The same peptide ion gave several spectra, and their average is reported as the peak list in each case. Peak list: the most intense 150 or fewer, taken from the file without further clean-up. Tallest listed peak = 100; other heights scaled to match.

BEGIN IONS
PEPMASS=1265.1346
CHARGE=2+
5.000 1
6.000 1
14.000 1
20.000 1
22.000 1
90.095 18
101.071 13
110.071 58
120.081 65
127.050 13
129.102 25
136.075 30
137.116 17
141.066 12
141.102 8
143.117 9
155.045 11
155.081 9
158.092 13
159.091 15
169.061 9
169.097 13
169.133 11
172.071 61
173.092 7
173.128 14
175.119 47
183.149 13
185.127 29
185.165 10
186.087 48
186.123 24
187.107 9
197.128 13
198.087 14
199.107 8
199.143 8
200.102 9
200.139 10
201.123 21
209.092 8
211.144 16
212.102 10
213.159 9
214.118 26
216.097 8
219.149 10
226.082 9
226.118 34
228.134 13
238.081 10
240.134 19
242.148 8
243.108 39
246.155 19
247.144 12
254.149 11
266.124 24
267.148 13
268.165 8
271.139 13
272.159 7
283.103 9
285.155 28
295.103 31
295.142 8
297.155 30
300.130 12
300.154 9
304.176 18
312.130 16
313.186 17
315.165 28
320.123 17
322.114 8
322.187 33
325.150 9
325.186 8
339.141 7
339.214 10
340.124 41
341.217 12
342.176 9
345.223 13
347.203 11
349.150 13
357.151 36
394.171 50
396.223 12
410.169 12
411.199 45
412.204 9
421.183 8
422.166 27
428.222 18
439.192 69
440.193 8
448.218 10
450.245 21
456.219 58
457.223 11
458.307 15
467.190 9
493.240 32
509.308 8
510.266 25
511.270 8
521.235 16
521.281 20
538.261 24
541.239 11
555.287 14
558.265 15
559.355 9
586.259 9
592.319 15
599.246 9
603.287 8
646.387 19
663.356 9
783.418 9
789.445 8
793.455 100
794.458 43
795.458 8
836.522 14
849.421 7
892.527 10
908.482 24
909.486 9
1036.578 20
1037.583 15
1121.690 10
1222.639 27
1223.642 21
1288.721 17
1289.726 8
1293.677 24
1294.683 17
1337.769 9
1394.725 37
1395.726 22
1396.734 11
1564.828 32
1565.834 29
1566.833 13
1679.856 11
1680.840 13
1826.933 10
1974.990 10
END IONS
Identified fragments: 175.119 is y1 +R, 246.155 is y2 +A, 345.223 is y3 +V, 458.307 is y4 +L, 559.355 is y5 +T, 646.387 is y6 +S, 793.455 is y7 +F, 908.482 is y8 +D, 1036.578 is y9 +K, 1222.639 is y11 +GE, 1293.677 is y12 +A, 1394.725 is y13 +T, 1564.828 is y15 +GI, 1679.856 is y16 +D, 1826.933 is y17 +F, 172.071 is b2 +GN, 243.108 is b3 +A, 158.092 is y1-17, 155.045 is b2-17, 226.082 is b3-17, 340.124 is b4-18, 439.192 is b5-18, 538.261 is b6-18, 254.149 is internal GIT-18, 272.159 is internal GIT, 297.155 is internal GEK-18, 315.165 is internal GEK, 320.123 is internal FDG, 410.169 is internal FFD, 467.190 is internal FFDG, 120.081 is immonium F, 440.193 is b5-18 13C, 794.458 is y7 13C, 795.458 is y7 13C2, 909.486 is y8 13C, 1037.583 is y9 13C, 1223.642 is y11 13C, 1294.683 is y12 13C, 1395.726 is y13 13C, 1396.734 is y13 13C2, 1565.834 is y15 13C, 1566.833 is y15 13C2, 1680.840 is y16 13C
Proposed sequence: GNAN(+0.98)VVFFDGITAGEKDFSTLVAR
Chance of being right: 0.98
PTMs: deamidation on N4
Bonds covered: 17 of 23
Organism: Escherichia coli
Residues the ladder does not order: G1-N2, N4-F7, G10-I11, G14-E15

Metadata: Sample: Escherichia coli. Fragmented using HCD.